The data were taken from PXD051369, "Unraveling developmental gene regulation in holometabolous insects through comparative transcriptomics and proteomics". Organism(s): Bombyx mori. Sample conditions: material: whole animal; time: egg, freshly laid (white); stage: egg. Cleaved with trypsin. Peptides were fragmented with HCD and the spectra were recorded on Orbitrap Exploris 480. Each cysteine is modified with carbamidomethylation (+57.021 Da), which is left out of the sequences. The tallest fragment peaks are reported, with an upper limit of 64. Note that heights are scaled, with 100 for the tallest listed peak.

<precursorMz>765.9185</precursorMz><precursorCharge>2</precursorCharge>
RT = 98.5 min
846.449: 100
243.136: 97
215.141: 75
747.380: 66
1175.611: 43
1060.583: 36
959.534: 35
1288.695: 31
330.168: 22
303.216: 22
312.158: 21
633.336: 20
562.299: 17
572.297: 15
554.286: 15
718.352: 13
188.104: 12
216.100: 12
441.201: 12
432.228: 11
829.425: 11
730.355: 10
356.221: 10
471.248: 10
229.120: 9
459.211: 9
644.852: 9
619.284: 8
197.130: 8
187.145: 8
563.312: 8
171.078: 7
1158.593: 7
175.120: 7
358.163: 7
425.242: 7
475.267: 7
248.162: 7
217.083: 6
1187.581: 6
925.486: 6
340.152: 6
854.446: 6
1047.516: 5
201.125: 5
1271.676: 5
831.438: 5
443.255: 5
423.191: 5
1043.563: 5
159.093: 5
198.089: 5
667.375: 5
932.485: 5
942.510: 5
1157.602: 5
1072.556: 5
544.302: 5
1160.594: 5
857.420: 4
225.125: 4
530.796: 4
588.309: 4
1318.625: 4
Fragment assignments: 303.216 -> y2 +RK; 475.267 -> y4 +GD; 562.299 -> y5 +S; 633.336 -> y6 +A; 747.380 -> y7 +N; 846.449 -> y8 +V; 959.534 -> y9 +I; 1060.583 -> y10 +T; 530.796 -> y10++; 1175.611 -> y11 +D; 588.309 -> y11++; 1288.695 -> y12 +L; 644.852 -> y12++; 243.136 -> b2 +LE; 356.221 -> b3 +L; 471.248 -> b4 +D; 572.297 -> b5 +T; 730.355 -> y7-NH3; 829.425 -> y8-NH3; 942.510 -> y9-NH3; 1043.563 -> y10-NH3; 1157.602 -> y11-H2O; 1158.593 -> y11-NH3; 1271.676 -> y12-NH3; 225.125 -> b2-H2O; 554.286 -> b5-H2O; 667.375 -> b6-H2O; 215.141 -> a2; 443.255 -> a4; 544.302 -> a5; 198.089 -> int ASG-H2O; 201.125 -> int LD-CO; 216.100 -> int ASG; 217.083 -> int DT; 229.120 -> int LD; 312.158 -> int LDT-H2O; 330.168 -> int LDT; 340.152 -> int ELD-H2O; 358.163 -> int ELD; 459.211 -> int ELDT
Best match: LELDTIVNASGDRK, probability 0.90
Elemental formula: C64H111N19O24
Monoisotopic mass: 1529.8049 Da
Mass error: +11.4 ppm
Cleavages seen: 10 of 13
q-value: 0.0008
Protein: 30K protein 7 (693043, H9B440)
Location: 229-242
Precursor neutral mass: 1529.822 Da